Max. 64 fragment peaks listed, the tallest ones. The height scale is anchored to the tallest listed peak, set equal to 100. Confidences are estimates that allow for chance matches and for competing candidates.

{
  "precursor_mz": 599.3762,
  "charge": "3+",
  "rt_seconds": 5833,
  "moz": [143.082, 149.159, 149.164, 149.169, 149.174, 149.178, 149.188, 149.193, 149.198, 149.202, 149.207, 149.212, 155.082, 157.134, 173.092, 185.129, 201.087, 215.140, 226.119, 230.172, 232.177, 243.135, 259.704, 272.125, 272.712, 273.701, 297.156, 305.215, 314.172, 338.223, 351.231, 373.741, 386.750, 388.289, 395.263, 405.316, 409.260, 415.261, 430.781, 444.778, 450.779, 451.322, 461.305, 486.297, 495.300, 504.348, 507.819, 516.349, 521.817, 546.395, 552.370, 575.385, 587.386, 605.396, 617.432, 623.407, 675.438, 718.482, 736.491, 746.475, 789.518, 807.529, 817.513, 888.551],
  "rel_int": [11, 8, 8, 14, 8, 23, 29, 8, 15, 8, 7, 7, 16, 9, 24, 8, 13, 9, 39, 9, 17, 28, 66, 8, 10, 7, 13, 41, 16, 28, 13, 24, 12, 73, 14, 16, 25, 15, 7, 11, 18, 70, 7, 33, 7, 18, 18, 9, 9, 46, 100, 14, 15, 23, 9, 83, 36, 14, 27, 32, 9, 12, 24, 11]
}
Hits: {"K[TMTpro]LEAAATALATK[TMTpro]": "highly likely"}
Modifications: a TMTpro tag on K1 and a TMTpro tag on K12
Calculated monoisotopic mass: 1795.1064 Da
Bonds covered: 10 of 11
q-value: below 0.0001
Organism: Mus musculus
Order not shown by the fragments: K1-L2
Peak assignments: 143.082 -> int. AA; 155.082 -> int. AT-H2O; 157.134 -> int. AL-CO; 173.092 -> int. AT; 185.129 -> int. AL; 201.087 -> int. EA; 215.140 -> int. LE-CO; 243.135 -> int. LE; 272.125 -> int. EAA; 273.701 -> b2++; 305.215 -> intact tag; 314.172 -> int. LEA; 338.223 -> b3++; 373.741 -> b4++; 395.263 -> y5-H2O++; 405.316 -> a1; 409.260 -> b5++; 444.778 -> b6++; 451.322 -> y1; 486.297 -> b7-H2O++; 495.300 -> b7++; 521.817 -> b8-H2O++; 546.395 -> b2; 552.370 -> y2; 605.396 -> y3-H2O; 623.407 -> y3; 675.438 -> b3; 718.482 -> y4-H2O; 736.491 -> y4; 746.475 -> b4; 789.518 -> y5-H2O; 807.529 -> y5; 817.513 -> b5; 888.551 -> b6

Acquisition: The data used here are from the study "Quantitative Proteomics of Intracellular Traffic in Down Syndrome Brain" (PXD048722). The sample was obtained from Mus musculus. The digest was prepared with trypsin. What were the spectra measured on? Orbitrap Fusion.